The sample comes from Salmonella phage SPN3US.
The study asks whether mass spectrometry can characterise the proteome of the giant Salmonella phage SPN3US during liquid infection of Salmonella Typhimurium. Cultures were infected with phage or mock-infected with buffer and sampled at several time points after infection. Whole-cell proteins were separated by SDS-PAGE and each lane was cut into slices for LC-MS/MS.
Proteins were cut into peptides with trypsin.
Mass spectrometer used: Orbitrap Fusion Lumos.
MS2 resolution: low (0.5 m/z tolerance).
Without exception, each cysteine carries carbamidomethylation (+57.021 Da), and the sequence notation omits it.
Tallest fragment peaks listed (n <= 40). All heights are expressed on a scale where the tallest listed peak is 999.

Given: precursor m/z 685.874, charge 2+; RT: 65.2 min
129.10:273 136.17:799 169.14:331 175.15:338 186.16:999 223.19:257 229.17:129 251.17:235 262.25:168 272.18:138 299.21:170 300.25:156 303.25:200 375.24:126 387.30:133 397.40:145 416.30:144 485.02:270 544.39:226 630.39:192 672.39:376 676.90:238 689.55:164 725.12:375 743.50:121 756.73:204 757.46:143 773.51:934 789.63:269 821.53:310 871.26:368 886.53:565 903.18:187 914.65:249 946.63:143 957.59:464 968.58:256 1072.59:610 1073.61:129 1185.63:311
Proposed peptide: GQLDALTQQLQR
Certainty: almost certain
Close rivals: none
Modified residues: none
Elemental formula: C57H99N19O20
Monoisotopic mass: 1369.7314 Da
Intensity explained: 52%
Neutral mass: 1369.733 Da
Peak annotations: 175.15 (y1), 303.25 (y2), 416.30 (y3), 544.39 (y4), 672.39 (y5), 773.51 (y6), 387.30 (y6++), 886.53 (y7), 957.59 (y8), 1072.59 (y9), 1185.63 (y10), 186.16 (b2), 299.21 (b3), 169.14 (b2-NH3), 676.90 (prec-H2O++), 1073.61 (y9 13C)